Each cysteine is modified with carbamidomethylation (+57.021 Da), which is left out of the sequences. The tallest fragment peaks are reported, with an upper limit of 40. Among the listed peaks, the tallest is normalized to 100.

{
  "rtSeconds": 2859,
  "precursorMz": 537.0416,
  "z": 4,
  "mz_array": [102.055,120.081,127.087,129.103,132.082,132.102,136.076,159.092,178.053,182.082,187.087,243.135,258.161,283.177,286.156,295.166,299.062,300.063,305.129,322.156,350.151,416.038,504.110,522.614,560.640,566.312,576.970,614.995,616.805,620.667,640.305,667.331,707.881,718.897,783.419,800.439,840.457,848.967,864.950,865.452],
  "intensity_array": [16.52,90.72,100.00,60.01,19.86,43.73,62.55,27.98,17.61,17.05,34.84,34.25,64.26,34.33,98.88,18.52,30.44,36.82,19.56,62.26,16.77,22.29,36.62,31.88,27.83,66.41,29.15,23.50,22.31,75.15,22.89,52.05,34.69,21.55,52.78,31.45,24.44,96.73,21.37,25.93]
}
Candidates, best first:
1) VWYPGKPLKVKYHCQEL (probable)
Calculated mass: 2144.1241 Da
Precursor error: +6.1 ppm
Intensity explained: 49%
Neutral mass: 2144.137 Da
Ion assignments:
| m/z | ion |
|---|---|
| 132.102 | y1 |
| 707.881 | y11^2+ |
| 800.439 | y13^2+ |
| 848.967 | y14^2+ |
| 566.312 | y14^3+ |
| 620.667 | y15^3+ |
| 286.156 | b2 |
| 243.135 | y2-H2O |
| 840.457 | y14-NH3^2+ |
| 258.161 | a2 |
| 283.177 | int. PGK |
| 322.156 | int. WY-CO |
| 350.151 | int. WY |
| 102.055 | Imm-E |
| 136.076 | Imm-Y |
| 159.092 | Imm-W |

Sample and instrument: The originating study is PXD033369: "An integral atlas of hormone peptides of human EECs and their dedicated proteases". In terms of species, the sample is from Homo sapiens. Experimental condition: genotype: wild type. Note that the peptides were measured with no protease digestion. Instrument for these spectra: Orbitrap Exploris 480.